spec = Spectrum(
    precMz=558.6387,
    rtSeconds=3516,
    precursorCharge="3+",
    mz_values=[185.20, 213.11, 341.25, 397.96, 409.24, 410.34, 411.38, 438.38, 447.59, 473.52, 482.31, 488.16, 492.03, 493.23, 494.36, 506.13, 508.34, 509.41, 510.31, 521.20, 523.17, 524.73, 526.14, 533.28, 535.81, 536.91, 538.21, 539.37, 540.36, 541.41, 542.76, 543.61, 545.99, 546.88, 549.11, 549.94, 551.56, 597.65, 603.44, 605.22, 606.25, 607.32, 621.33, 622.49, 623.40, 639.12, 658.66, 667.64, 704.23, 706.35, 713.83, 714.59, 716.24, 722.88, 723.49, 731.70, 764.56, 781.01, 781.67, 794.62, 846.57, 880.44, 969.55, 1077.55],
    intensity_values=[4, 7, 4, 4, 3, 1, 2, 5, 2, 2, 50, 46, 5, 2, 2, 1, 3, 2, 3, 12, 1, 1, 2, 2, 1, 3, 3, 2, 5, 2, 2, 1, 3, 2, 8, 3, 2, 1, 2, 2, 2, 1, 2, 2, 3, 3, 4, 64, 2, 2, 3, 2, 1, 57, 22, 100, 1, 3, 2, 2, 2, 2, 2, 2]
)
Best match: IVQGAKPGEGGELPGHK
Chance of being right: 99%
PTMs: none
Formula: C73H120N22O23
Precursor mass error: +2.7 ppm
Share of listed intensity explained: 52%
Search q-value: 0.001
Matched peaks:
731.70 → y15++
667.64 → y14++ or b14++
488.16 → y15+++
521.20 → y16+++
213.11 → b2
438.38 → y4
185.20 → a2
397.96 → y8++
781.01 → y16++
639.12 → y13++
603.44 → y12++
533.28 → y5-H2O
551.56 → y5

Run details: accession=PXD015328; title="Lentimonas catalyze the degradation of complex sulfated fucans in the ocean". The sample: organism: Lentimonas sp; material: cells; extract: soluble proteins, in-gel tryptic digest. Digestion protease: trypsin. How were the spectra acquired? On LTQ Orbitrap, using CID. Expect fragment mass errors of up to 0.5 m/z.